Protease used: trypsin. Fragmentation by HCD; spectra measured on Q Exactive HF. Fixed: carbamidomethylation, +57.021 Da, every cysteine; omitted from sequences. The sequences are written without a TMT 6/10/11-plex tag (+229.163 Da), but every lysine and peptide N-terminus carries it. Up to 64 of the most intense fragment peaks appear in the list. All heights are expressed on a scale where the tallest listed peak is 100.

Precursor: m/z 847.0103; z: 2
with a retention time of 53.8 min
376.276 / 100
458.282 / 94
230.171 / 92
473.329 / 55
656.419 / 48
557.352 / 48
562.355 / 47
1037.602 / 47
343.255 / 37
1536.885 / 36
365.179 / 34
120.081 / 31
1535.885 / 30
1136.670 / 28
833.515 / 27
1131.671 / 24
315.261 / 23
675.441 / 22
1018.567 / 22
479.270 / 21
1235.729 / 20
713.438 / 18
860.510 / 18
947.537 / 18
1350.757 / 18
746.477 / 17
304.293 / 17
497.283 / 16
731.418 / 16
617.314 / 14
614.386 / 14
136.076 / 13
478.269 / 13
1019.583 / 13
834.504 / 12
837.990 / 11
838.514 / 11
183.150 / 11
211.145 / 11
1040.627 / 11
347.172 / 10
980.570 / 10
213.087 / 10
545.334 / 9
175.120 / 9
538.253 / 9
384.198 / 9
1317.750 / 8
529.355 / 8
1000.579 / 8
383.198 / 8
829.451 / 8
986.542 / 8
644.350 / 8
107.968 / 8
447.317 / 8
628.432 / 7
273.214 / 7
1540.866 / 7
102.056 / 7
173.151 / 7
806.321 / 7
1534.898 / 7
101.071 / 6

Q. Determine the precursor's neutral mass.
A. M = (m/z − 1.00728) × 2 = 1692.006 Da.

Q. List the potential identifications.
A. IDVVGFSALWK
Estimated confidence: confident, 99%

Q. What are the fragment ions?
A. 120.081 F immonium | 230.171 whole tag | 315.261 a1 | 343.255 b1 | 376.276 y1 | 458.282 b2 | 529.355 a3 | 545.334 y2-NH3 | 557.352 b3 | 562.355 y2 | 656.419 b4 | 675.441 y3 | 713.438 b5 | 746.477 y4 | 833.515 y5 | 837.990 prec-H2O 2+ | 860.510 b6 | 947.537 b7 | 980.570 y6 | 1000.579 b8-H2O | 1018.567 b8 | 1019.583 y7-H2O | 1037.602 y7 | 1131.671 b9 | 1136.670 y8 | 1235.729 y9 | 1317.750 b10 | 1350.757 y10

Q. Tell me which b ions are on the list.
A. b1, b2, b3, b4, b5, b6, b7, b8, b9 and b10.